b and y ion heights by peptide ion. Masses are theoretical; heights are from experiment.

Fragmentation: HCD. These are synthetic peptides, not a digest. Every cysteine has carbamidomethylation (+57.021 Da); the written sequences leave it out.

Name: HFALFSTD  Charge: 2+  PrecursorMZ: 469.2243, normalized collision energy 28
{134.04, 440} = y1
{235.09, 550} = y2
{285.13, 640} = b2
{356.17, 400} = b3
{469.26, 1000} = b4
{616.32, 490} = b5
{703.36, 150} = b6

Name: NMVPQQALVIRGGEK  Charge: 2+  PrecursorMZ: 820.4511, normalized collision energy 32
{147.11, 47} = y1
{246.09, 547} = b2
{345.16, 344} = b3
{546.30, 47} = y5
{599.85, 47} = y11 2+
{648.38, 891} = y12 2+
{659.38, 47} = y6
{697.91, 141} = y13 2+
{758.45, 78} = y7
{871.54, 94} = y8
{942.57, 141} = y9
{1070.63, 141} = y10
{1198.69, 31} = y11
{1295.74, 1000} = y12
{1394.81, 31} = y13

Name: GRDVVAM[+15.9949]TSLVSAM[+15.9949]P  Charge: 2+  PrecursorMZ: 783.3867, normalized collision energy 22
{116.07, 80} = y1
{263.11, 330} = y2
{334.14, 60} = y3
{421.18, 210} = y4
{428.23, 30} = b4
{520.24, 70} = y5
{523.77, 20} = b10 2+
{527.29, 90} = b5
{573.30, 70} = b11 2+
{598.33, 30} = b6
{616.82, 50} = b12 2+
{633.33, 20} = y6
{652.34, 230} = b13 2+
{720.36, 10} = y7
{725.86, 1000} = b14 2+
{745.37, 50} = b7
{821.41, 20} = y8
{846.41, 30} = b8
{933.45, 30} = b9
{1039.48, 30} = y10
{1046.53, 90} = b10
{1145.60, 360} = b11
{1232.63, 80} = b12
{1303.67, 230} = b13
{1450.70, 50} = b14

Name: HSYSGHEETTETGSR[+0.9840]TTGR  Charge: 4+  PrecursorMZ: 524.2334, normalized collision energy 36
{175.12, 90} = y1
{217.62, 20} = y4 2+
{225.10, 170} = b2
{232.14, 130} = y2
{333.19, 350} = y3
{335.14, 100} = b6 2+
{399.66, 170} = b7 2+
{434.24, 1000} = y4
{464.18, 250} = b8 2+
{514.71, 200} = b9 2+
{532.22, 110} = b5
{565.23, 160} = b10 2+
{591.32, 50} = y5
{629.75, 180} = b11 2+
{669.27, 80} = b6
{678.35, 30} = y6
{680.28, 50} = b12 2+
{708.79, 20} = b13 2+
{735.37, 30} = y7
{798.32, 60} = b7
{927.36, 50} = b8

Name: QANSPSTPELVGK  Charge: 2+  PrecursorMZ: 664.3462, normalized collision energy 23
{147.11, 222} = y1
{200.10, 333} = b2
{204.13, 556} = y2
{303.20, 111} = y3
{314.15, 111} = b3
{401.18, 444} = b4
{464.26, 444} = y9 2+
{507.78, 111} = y10 2+
{642.38, 444} = y6
{927.51, 1000} = y9
{1014.55, 222} = y10
{1128.59, 333} = y11

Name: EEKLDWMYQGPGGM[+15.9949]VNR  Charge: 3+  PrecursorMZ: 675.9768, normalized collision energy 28
{175.12, 60} = y1
{259.09, 20} = b2
{289.16, 80} = y2
{373.68, 690} = y7 2+
{388.23, 70} = y3
{402.20, 450} = y8 2+
{466.22, 80} = y9 2+
{466.71, 40} = b7 2+
{500.27, 20} = b4
{535.27, 60} = y4
{547.76, 60} = y10 2+
{548.24, 70} = b8 2+
{592.29, 120} = y5
{615.30, 80} = b5
{640.78, 40} = b10 2+
{649.31, 240} = y6
{746.36, 610} = y7
{801.38, 100} = b6
{803.38, 1000} = y8
{931.44, 210} = y9
{932.42, 330} = b7
{1094.50, 100} = y10
{1095.48, 140} = b8
{1223.54, 40} = b9
{1225.55, 10} = y11
{1280.56, 40} = b10

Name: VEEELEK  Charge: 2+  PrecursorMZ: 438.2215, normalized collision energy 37
{147.11, 1000} = y1
{229.12, 585} = b2
{276.16, 734} = y2
{389.24, 627} = y3
{518.28, 277} = y4
{647.32, 617} = y5
{776.37, 500} = y6

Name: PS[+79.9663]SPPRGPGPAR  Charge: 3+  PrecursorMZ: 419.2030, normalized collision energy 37
{175.12, 970} = y1
{246.16, 50} = y2
{343.21, 120} = y3
{355.71, 120} = y7 2+
{400.23, 110} = y4
{404.23, 510} = y8 2+
{452.76, 1000} = y9 2+
{496.28, 120} = y10 2+
{497.28, 120} = y5
{554.30, 430} = y6
{710.41, 270} = y7

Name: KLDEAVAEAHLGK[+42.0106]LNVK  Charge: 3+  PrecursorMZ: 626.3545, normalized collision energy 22
{147.11, 40} = y1
{242.19, 90} = b2
{357.21, 90} = b3
{475.79, 180} = y8 2+
{511.31, 500} = y9 2+
{532.77, 620} = b10 2+
{589.31, 510} = b11 2+
{611.35, 160} = y11 2+
{617.82, 130} = b12 2+
{643.41, 40} = y5
{660.89, 80} = y12 2+
{696.40, 170} = y13 2+
{700.44, 420} = y6
{759.42, 90} = b14 2+
{760.93, 190} = y14 2+
{813.52, 230} = y7
{816.44, 140} = b15 2+
{818.44, 750} = y15 2+
{856.44, 190} = b8
{865.98, 170} = b16 2+
{874.98, 1000} = y16 2+
{927.48, 100} = b9

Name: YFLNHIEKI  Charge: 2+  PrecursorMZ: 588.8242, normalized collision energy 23
{132.10, 70} = y1
{260.20, 390} = y2
{311.14, 750} = b2
{389.24, 180} = y3
{424.22, 110} = b3
{433.76, 250} = y7 2+
{502.32, 120} = y4
{507.29, 280} = y8 2+
{523.28, 690} = b8 2+
{538.27, 70} = b4
{639.38, 150} = y5
{675.32, 160} = b5
{753.43, 460} = y6
{788.41, 230} = b6
{866.51, 1000} = y7
{917.45, 740} = b7
{1013.58, 140} = y8
{1045.55, 90} = b8